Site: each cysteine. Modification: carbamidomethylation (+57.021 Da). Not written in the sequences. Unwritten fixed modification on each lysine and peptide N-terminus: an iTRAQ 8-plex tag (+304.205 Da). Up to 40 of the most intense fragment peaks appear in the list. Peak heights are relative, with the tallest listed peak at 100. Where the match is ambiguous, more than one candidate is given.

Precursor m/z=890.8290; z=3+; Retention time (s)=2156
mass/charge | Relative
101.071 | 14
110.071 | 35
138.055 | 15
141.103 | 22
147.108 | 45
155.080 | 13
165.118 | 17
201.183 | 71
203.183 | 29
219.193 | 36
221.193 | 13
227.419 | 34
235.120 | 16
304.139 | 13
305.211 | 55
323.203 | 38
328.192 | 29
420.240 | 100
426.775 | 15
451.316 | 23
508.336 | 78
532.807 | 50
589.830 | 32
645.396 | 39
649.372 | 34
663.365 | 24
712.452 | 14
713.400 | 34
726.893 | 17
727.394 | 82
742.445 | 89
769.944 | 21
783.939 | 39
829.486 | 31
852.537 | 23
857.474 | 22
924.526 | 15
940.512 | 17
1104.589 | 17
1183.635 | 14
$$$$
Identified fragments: 451.32 y1 | 508.34 y2 | 645.40 y3 | 323.20 y3 2+ | 742.45 y4 | 829.49 y5 | 1104.59 y7 | 420.24 b1 | 852.54 b2 | 426.78 b2 2+ | 532.81 b4 2+ | 589.83 b5 2+ | 663.37 b6 2+ | 727.39 b7 2+ | 783.94 b8 2+ | 857.47 b9 2+ | 940.51 y6-NH3 | 235.12 internal-PH | 101.07 immonium Q | 110.07 immonium H | 305.21 tag ion
Putative IDs:
1. DKPDNFQLFQSPHGK (99%)
Chemical formula: C100[13C]21H188N31[15N]3O33
Monoisotopic mass: 2669.4694 Da
Precursor error: -1.6 ppm
Intensity explained: 63%
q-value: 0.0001
Measured neutral mass: 2669.465 Da
Stretches of unproven order: P3-D4

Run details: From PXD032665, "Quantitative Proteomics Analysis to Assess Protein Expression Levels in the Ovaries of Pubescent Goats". The analysed material came from Capra hircus. Sample conditions: strain: Anhui white goat; material: ovary; itraq mix: prepubertal and pubertal ovaries. Digest: trypsin. The experiment used Q Exactive HF as its mass spectrometer.